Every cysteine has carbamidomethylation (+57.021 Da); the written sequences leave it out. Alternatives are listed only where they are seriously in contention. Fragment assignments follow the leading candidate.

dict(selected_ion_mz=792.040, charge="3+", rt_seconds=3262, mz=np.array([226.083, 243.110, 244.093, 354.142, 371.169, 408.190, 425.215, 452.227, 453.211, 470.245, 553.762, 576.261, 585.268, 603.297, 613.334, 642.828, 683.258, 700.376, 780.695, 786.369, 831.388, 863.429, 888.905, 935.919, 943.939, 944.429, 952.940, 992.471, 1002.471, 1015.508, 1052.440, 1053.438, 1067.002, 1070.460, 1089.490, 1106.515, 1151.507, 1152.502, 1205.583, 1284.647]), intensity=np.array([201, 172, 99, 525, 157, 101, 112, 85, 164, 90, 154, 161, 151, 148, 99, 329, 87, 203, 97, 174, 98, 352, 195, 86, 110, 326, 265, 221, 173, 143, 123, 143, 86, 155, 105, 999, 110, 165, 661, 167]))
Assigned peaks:
226.083: b2-NH3
243.110: b2
244.093: int QD
354.142: b3-NH3
371.169: b3
425.215: int SSHL
452.227: b4-H2O
453.211: b4-NH3
553.762: y9++
603.297: y10++
613.334: y5
786.369: precursor-NH3+++
831.388: y14++
863.429: y7
888.905: y15++
943.939: y16-H2O++
944.429: y16-NH3++
952.940: y16++
992.471: y8
1002.471: y17++
1052.440: b9-H2O
1053.438: b9-NH3
1070.460: b9
1089.490: y9-NH3
1106.515: y9
1151.507: b10-H2O
1152.502: b10-NH3
1205.583: y10
Leading candidate: QNQVQDNENVVNEYSSHLEK
Confidence in the match: firm
Mods: none | Formula: C98H152N30O39 | Share of listed intensity explained: 79% | Precursor neutral mass: 2373.098 Da

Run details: Proteolysis was carried out with trypsin. Spectra from Orbitrap Fusion Lumos, fragmentation method HCD.